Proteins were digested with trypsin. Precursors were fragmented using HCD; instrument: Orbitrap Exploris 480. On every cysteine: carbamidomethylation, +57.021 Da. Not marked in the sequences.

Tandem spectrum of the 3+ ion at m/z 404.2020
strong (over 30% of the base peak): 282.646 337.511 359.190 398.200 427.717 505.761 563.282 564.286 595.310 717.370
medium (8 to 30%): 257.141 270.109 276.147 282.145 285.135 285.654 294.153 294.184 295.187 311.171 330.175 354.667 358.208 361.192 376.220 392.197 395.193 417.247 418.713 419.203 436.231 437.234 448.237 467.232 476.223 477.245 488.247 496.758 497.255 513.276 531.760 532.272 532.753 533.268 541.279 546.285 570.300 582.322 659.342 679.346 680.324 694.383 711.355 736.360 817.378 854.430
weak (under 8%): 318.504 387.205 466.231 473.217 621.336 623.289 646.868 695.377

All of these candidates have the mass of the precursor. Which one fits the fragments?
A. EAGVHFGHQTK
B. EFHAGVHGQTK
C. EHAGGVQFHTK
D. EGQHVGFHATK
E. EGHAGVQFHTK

Select A (EAGVHFGHQTK).

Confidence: almost certain
Fragment matches:
- y3 +QTK, 376.22
- y4 +H, 513.28
- y4++, 257.14
- y5 +G, 570.30
- y5++, 285.65
- y6 +F, 717.37
- y6++, 359.19
- y7 +H, 854.43
- y7++, 427.72
- y8++ +V, 477.25
- y8+++, 318.50
- y9++ +G, 505.76
- y9+++, 337.51
- y10++ +A, 541.28
- y10+++, 361.19
- b10++, 532.75
- y3-H2O, 358.21
- y7-H2O++, 418.71
- y7-NH3++, 419.20
- y9-H2O++, 496.76
- y9-NH3++, 497.26
- y10-H2O++, 532.27
- b5-H2O, 476.22
- b6-H2O, 623.29
- b7-H2O, 680.32
- b8-H2O, 817.38
- b9-H2O++, 473.22
- parent-H2O+++, 398.20
- internal-HF, 285.14
- internal-GVH, 294.15